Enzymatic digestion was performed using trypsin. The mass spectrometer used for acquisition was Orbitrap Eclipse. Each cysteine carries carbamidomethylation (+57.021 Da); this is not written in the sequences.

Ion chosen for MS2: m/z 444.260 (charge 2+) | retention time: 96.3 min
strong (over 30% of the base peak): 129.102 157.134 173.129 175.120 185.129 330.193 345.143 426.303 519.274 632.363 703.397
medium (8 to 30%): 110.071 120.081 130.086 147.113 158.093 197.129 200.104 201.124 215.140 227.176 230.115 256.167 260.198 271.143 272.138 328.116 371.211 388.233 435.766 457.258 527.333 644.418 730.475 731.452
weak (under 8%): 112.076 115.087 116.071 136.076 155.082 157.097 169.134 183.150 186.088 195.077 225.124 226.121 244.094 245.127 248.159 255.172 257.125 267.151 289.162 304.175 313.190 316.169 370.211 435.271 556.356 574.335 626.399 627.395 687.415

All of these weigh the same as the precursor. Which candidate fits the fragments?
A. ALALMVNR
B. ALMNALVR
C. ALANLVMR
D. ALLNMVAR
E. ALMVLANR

ALALMVNR, labeled A.

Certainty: 0.99
Ions assigned:
703.397 → y6
157.134 → a2
519.274 → y4
175.120 → y1
632.363 → y5
185.129 → b2
256.167 → b3
388.233 → y3
272.138 → y2-NH3
158.093 → y1-NH3
371.211 → y3-NH3
316.169 → int(ALM)
289.162 → y2